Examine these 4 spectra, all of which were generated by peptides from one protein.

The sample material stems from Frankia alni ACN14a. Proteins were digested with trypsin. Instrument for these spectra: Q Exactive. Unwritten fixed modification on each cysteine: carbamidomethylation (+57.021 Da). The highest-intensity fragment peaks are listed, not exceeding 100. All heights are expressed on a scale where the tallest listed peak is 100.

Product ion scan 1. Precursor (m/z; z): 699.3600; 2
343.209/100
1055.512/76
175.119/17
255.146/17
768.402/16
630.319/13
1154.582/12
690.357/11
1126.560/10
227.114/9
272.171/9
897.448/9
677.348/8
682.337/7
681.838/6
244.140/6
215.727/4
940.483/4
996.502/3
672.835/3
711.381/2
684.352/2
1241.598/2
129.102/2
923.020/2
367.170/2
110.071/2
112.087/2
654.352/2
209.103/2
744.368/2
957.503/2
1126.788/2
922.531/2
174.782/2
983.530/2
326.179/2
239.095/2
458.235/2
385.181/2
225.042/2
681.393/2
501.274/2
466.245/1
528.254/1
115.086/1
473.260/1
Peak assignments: 175.119 (y1) | 272.171 (y2) | 343.209 (y3) | 458.235 (y4) | 654.352 (y6) | 711.381 (y7) | 768.402 (y8) | 897.448 (y9) | 996.502 (y10) | 1154.582 (y12) | 244.140 (b2) | 501.274 (b5) | 630.319 (b6) | 744.368 (b8) | 940.483 (b10) | 1055.512 (b11) | 528.254 (b11(2+)) | 1126.560 (b12) | 255.146 (y2-NH3) | 326.179 (y3-NH3) | 227.114 (b2-NH3) | 385.181 (b4-NH3) | 690.357 (p-H2O(2+)) | 112.087 (R-NH3 immonium)
Candidates, best first:
- SRGTVEGGPVDAPR [confident, 99%]

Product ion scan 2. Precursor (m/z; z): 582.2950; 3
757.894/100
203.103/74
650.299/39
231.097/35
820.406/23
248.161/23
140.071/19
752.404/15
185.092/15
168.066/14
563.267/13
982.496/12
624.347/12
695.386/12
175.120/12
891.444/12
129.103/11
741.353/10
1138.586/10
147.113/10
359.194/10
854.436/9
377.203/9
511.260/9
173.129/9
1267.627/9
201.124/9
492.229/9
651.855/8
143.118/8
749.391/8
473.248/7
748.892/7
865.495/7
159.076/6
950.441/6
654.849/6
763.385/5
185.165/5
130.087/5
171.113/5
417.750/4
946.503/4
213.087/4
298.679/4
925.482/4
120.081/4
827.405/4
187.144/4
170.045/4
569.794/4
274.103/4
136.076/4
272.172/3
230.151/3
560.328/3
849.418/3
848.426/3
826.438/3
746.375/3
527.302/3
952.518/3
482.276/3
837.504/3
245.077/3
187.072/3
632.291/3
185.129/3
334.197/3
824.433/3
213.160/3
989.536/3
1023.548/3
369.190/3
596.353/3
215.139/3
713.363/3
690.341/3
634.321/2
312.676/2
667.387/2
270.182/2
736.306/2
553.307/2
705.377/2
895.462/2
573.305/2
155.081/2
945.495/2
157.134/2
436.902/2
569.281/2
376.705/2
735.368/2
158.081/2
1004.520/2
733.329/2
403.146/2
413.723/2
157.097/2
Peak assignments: 147.113 (y1) | 248.161 (y2) | 377.203 (y3) | 492.229 (y4) | 563.267 (y5) | 650.299 (y6) | 763.385 (y7) | 820.406 (y8) | 891.444 (y9) | 1004.520 (y10) | 651.855 (y13(2+)) | 473.248 (y14(3+)) | 757.894 (y15(2+)) | 231.097 (b2) | 741.353 (b7) | 854.436 (b8) | 925.482 (b9) | 982.496 (b10) | 129.103 (y1-H2O) | 130.087 (y1-NH3) | 230.151 (y2-H2O) | 359.194 (y3-H2O) | 632.291 (y6-H2O) | 748.892 (y15-H2O(2+)) | 213.087 (b2-H2O) | 203.103 (a2) | 713.363 (a7) | 826.438 (a8) | 143.118 (int(GL-CO)) | 157.134 (int(AL-CO)) | 159.076 (int(SA)) | 171.113 (int(GL)) | 173.129 (int(LS-CO)) | 185.129 (int(AL)) | 187.072 (int(AD)) | 201.124 (int(LS)) | 245.077 (int(DE)) | 274.103 (int(SAD)) | 369.190 (int(PDR)) | 403.146 (int(SADE)) | 511.260 (int(PDRAA)) | 624.347 (int(PDRAAL)) | 749.391 (y15-H2O(2+)+i)
Candidates, best first:
- TEPDRAALAGLSADETK [confident, 99%]

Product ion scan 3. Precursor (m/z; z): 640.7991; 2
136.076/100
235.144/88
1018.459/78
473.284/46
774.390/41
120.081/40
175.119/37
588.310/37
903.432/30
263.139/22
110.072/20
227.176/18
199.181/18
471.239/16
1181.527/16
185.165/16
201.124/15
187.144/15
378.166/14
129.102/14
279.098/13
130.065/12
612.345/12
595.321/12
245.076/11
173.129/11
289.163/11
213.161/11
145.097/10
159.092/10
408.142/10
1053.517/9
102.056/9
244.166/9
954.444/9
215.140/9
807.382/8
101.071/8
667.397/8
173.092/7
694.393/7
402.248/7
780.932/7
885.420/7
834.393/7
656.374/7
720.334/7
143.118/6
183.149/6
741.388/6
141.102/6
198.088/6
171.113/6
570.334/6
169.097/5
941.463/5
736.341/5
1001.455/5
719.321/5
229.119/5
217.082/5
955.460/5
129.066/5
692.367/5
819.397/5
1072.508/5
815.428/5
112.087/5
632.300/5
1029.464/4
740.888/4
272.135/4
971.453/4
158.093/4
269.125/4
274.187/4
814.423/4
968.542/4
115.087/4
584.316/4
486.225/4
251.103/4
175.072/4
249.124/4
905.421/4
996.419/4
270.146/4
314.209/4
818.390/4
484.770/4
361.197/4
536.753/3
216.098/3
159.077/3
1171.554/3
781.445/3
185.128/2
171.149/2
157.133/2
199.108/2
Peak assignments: 175.119 (y1) | 289.163 (y2) | 402.248 (y3) | 473.284 (y4) | 588.310 (y5) | 774.390 (y6) | 903.432 (y7) | 1018.459 (y8) | 1181.527 (y9) | 263.139 (b2) | 378.166 (b3) | 158.093 (y1-NH3) | 272.135 (y2-NH3) | 885.420 (y7-H2O) | 235.144 (a2) | 157.133 (int(AL-CO)) | 185.128 (int(AL)) | 217.082 (int(DE-CO)) | 245.076 (int(DE)) | 251.103 (int(YD-CO)) | 279.098 (int(YD)) | 408.142 (int(YDE)) | 102.056 (E immonium) | 112.087 (R-NH3 immonium) | 136.076 (Y immonium) | 159.092 (W immonium)
Candidates, best first:
- VYDEWDALNR [confident, 99%]

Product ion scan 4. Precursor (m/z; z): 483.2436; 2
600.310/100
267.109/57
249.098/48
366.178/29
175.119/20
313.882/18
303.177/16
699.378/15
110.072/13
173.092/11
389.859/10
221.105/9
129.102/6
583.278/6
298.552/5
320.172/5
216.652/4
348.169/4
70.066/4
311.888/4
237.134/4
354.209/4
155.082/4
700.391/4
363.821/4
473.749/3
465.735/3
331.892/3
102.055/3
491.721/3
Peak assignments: 175.119 (y1) | 303.177 (y2) | 600.310 (y5) | 699.378 (y6) | 267.109 (b2) | 366.178 (b3) | 583.278 (y5-NH3) | 249.098 (b2-H2O) | 348.169 (b3-H2O) | 102.055 (a1) | 237.134 (int(HV)) | 70.066 (P immonium) | 110.072 (H immonium)
Candidates, best first:
- EHVPAEQR [confident, 99%]

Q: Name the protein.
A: Lysine--tRNA ligase (lysS, Q0RPT6).

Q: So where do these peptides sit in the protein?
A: VYDEWDALNR (404-413), SRGTVEGGPVDAPR (431-444), EHVPAEQR (510-517), TEPDRAALAGLSADETK (522-538).

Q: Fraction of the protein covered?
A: Residue count: 49 covered of 625 total (8%).